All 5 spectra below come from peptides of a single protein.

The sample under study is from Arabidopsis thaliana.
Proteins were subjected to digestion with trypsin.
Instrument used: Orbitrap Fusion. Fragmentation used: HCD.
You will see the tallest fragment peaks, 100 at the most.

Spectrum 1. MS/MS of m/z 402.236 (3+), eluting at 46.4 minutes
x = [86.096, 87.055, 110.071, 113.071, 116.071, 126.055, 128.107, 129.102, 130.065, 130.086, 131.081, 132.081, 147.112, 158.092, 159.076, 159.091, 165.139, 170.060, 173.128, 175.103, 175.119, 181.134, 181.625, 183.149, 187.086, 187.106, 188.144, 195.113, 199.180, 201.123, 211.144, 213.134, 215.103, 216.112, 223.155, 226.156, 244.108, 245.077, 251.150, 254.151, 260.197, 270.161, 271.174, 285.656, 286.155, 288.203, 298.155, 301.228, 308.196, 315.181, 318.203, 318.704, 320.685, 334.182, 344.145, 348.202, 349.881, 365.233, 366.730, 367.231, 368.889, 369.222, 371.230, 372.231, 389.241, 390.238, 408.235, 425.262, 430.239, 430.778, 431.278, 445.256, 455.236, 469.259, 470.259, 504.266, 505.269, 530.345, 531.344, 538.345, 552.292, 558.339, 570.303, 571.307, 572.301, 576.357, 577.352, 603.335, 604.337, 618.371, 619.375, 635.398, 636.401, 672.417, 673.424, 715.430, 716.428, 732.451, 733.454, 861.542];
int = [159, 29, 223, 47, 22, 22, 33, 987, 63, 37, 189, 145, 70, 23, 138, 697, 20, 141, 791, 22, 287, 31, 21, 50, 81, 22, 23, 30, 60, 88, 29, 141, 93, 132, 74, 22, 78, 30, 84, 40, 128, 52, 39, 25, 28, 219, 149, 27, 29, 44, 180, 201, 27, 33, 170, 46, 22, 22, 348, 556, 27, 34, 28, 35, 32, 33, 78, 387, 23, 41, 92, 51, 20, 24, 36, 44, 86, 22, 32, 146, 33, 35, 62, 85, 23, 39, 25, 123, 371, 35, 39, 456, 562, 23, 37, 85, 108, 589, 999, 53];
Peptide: TGWKPPLHIR 99%
Interpreted peaks: 159.091 is imm(W), 732.451 is y6, 635.398 is y5, 425.262 is y3, 366.730 is y6++, 175.119 is y1, 110.071 is imm(H), 288.203 is y2, 131.081 is a2, 318.203 is y5++, 86.096 is imm(L/I), 538.345 is y4, 213.134 is y3++, 159.076 is b2, 715.430 is y6-NH3, 408.235 is y3-NH3, 570.303 is b5, 445.256 is int PPLH, 348.202 is int PLH, 430.778 is y7++, 271.174 is y2-NH3, 618.371 is y5-NH3, 558.339 is int PPLHI, 552.292 is b5-H2O, 334.182 is b6++, 308.196 is int PPL, 285.656 is b5++, 469.259 is int GWKP, 158.092 is y1-NH3, 455.236 is b4-H2O

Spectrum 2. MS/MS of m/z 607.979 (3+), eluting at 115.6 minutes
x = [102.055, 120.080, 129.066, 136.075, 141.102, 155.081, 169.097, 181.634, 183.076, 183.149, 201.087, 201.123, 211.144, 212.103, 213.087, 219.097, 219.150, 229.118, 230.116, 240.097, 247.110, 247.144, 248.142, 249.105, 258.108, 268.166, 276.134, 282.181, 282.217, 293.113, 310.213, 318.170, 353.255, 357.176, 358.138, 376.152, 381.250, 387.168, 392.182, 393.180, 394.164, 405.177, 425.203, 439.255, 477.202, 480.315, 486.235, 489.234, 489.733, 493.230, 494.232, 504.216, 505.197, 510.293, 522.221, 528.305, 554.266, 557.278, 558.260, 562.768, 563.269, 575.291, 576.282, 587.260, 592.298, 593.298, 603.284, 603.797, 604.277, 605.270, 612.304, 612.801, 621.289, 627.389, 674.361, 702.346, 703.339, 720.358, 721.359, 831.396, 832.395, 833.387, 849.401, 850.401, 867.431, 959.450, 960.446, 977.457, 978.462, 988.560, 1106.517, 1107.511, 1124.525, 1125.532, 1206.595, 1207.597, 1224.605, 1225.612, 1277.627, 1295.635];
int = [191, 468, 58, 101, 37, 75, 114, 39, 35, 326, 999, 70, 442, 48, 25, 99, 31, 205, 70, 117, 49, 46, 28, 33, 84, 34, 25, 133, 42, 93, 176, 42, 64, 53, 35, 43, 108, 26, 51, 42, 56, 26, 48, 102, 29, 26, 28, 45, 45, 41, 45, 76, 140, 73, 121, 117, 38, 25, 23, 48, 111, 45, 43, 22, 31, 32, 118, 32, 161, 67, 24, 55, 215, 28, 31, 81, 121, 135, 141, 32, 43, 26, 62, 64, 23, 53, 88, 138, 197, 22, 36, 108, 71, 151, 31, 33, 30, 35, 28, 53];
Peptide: QTYEVVEQFVAPLVEA 99%
Interpreted peaks: 201.087 is y2-H2O, 120.080 is imm(F), 211.144 is int PL, 183.149 is int PL-CO, 621.289 is b5, 229.118 is int EV, 102.055 is imm(E), 310.213 is int PLV, 505.197 is b4-NH3, 977.457 is b8, 720.358 is b6, 282.181 is int APL, 703.339 is b6-NH3, 522.221 is b4, 603.284 is b5-H2O, 240.097 is int EQ-H2O, 528.305 is y5, 169.097 is int AP, 381.250 is int VAPL, 1107.511 is b9-NH3, 439.255 is int PLVE, 136.075 is imm(Y), 219.097 is y2, 293.113 is int YE, 960.446 is b8-NH3, 258.108 is int EQ, 702.346 is b6-H2O, 504.216 is b4-H2O, 510.293 is y5-H2O, 1124.525 is b9, 230.116 is b2, 201.123 is int EV-CO, 850.401 is b7 isotope, 849.401 is b7, 394.164 is int TYE, 959.450 is b8-H2O, 357.176 is int VEQ, 392.182 is int YEV, 212.103 is b2-H2O, 247.144 is int FV, 376.152 is b3-NH3, 393.180 is b3, 318.170 is y3, 493.230 is int TYEV, 141.102 is int AP-CO, 1106.517 is b9-H2O, 268.166 is int VAP, 593.298 is a5, 831.396 is b7-H2O, 219.150 is int FV-CO, 248.142 is int QF-CO, 1277.627 is b11-NH3, 405.177 is int EQF, 387.168 is int EQF-H2O, 276.134 is int QF, 213.087 is b2-NH3

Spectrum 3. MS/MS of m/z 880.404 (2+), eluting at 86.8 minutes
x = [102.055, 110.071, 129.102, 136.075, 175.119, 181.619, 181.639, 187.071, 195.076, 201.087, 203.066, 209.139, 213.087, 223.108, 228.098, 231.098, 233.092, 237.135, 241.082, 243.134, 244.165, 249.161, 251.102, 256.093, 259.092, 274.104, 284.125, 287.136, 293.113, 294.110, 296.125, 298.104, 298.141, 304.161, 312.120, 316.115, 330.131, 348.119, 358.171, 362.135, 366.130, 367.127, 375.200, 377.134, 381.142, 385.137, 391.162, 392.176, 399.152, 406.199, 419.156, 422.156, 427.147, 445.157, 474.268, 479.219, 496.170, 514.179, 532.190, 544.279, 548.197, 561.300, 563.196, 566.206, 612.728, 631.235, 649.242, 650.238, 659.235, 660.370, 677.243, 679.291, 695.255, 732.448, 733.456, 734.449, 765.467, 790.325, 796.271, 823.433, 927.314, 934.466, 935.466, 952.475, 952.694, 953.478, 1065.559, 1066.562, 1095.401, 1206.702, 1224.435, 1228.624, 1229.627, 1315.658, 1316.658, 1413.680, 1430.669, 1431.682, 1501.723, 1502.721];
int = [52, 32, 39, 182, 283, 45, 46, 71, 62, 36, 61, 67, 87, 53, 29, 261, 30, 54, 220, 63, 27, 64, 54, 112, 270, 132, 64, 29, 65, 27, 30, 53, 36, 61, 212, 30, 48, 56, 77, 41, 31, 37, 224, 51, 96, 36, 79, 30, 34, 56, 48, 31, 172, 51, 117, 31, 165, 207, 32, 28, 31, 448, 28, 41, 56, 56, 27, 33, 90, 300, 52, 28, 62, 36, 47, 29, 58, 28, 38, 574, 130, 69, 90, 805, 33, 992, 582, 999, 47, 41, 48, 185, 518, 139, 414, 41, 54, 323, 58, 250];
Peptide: EEADSYIEYVSVAER 99%
Interpreted peaks: 952.475 is y8, 1065.559 is y9, 823.433 is y7, 561.300 is y5, 660.370 is y6, 175.119 is y1, 259.092 is b2, 231.098 is a2, 375.200 is y3, 241.082 is b2-H2O, 312.120 is b3-H2O, 514.179 is b5-H2O, 1228.624 is y10, 136.075 is imm(Y), 427.147 is b4-H2O, 1315.658 is y11, 274.104 is int ADS, 474.268 is y4, 256.093 is int ADS-H2O, 358.171 is y3-NH3, 187.071 is int AD, 934.466 is y8-H2O, 293.113 is int EY, 243.134 is int IE, 695.255 is b6, 203.066 is int DS, 304.161 is y2, 1501.723 is y13, 348.119 is int DSY-H2O, 406.199 is int YIE, 251.102 is int SY, 1430.669 is y12, 298.104 is int EAD-H2O, 223.108 is int SY-CO, 102.055 is a1, 677.243 is b6-H2O, 445.157 is b4, 330.131 is b3, 201.087 is int EA, 532.190 is b5, 366.130 is int DSY, 479.219 is int DSYI, 233.092 is int SY-H2O, 316.115 is int EAD, 287.136 is y2-NH3, 544.279 is y5-NH3, 790.325 is b7-H2O

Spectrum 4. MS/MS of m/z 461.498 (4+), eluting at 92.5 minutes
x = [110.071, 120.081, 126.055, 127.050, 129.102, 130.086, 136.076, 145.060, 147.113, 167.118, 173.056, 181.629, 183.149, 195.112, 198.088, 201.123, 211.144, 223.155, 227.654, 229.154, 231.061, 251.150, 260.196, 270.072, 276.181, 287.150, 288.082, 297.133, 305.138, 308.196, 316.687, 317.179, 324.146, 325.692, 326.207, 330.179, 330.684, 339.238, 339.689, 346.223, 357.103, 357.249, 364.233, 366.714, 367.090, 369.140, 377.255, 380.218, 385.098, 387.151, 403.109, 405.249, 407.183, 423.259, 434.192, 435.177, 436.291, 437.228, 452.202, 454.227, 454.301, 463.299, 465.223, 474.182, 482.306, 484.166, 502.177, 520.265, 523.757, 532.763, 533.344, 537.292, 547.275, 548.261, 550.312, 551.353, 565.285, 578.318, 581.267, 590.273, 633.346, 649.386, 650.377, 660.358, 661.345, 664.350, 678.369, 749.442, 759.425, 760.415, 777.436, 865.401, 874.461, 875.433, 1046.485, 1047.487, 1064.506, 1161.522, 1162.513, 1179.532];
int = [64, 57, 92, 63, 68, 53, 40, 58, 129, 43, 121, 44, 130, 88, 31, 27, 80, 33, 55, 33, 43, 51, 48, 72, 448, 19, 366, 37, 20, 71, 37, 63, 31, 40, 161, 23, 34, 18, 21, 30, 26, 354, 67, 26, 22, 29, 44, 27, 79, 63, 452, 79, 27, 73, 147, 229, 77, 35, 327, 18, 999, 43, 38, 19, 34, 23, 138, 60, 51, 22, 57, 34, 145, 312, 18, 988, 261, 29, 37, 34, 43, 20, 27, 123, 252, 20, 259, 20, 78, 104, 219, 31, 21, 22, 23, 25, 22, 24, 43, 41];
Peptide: QWHIIVN[Deamidated]GDDIPPPIK 95%
Interpreted peaks: 454.301 is y4, 551.353 is y5, 403.109 is int N[Deamidated]GDD, 276.181 is y5++, 288.082 is int N[Deamidated]GD, 357.249 is y3, 452.202 is b3, 548.261 is b4-NH3, 565.285 is b4, 678.369 is b5, 661.345 is b5-NH3, 435.177 is b3-NH3, 777.436 is b6, 434.192 is b3-H2O, 547.275 is b4-H2O, 183.149 is int IP-CO, 147.113 is y1, 660.358 is b5-H2O, 173.056 is int N[Deamidated]G, 760.415 is b6-NH3, 195.112 is int PP, 211.144 is int IP, 405.249 is int IPPP, 759.425 is b6-H2O, 436.291 is y4-H2O, 308.196 is int IPP, 129.102 is y1-H2O, 364.233 is int HII, 110.071 is imm(H), 387.151 is int VN[Deamidated]GD, 145.060 is int N[Deamidated]G-CO, 227.654 is y4++, 130.086 is y1-NH3, 523.757 is b9-H2O++, 251.150 is int HI, 260.196 is y2, 1162.513 is b10-NH3, 231.061 is int DD, 167.118 is int PP-CO, 463.299 is int HIIV, 1179.532 is b10, 297.133 is b2-H2O, 581.267 is b10-H2O++, 437.228 is int WHI, 590.273 is b10++, 537.292 is a4, 330.684 is b5-H2O++, 223.155 is int HI-CO, 324.146 is int WH, 380.218 is b6-H2O++, 650.377 is a5, 1047.487 is b9-NH3, 1161.522 is b10-H2O, 532.763 is b9++, 1064.506 is b9, 875.433 is b7-NH3, 339.689 is b5++, 874.461 is b7-H2O, 749.442 is a6, 287.150 is a2, 339.238 is y3-H2O, 550.312 is int WHII

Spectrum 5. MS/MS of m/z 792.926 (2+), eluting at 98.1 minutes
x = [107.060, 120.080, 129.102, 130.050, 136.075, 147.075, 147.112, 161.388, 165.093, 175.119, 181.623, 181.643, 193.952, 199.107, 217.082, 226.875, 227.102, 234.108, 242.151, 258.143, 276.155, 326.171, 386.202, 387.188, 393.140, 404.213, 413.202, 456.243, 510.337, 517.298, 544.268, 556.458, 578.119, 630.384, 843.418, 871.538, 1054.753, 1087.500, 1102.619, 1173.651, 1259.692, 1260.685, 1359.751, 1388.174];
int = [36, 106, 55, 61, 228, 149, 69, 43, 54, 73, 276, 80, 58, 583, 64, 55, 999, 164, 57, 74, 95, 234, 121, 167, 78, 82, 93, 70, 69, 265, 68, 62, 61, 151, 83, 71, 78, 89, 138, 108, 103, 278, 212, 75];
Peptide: PEVSATEQIILQEK 99%
Interpreted peaks: 227.102 is b2, 199.107 is a2, 517.298 is y4, 326.171 is b3, 387.188 is y3-NH3, 630.384 is y5, 386.202 is y3-H2O, 1259.692 is y11, 276.155 is y2, 413.202 is b4, 404.213 is y3, 258.143 is y2-H2O, 147.112 is y1, 242.151 is int QI, 129.102 is y1-H2O

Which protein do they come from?
DEAD-box ATP-dependent RNA helicase 35 (RH35, Q9LU46).

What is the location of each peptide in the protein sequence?
EEADSYIEYVSVAER (6-20), PEVSATEQIILQEK (66-79), TGWKPPLHIR (109-118), QWHIIVNGDDIPPPIK (131-146), QTYEVVEQFVAPLVEA (237-252).

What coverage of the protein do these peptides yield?
The sequence coverage is 71 of 591 residues, equal to 12%.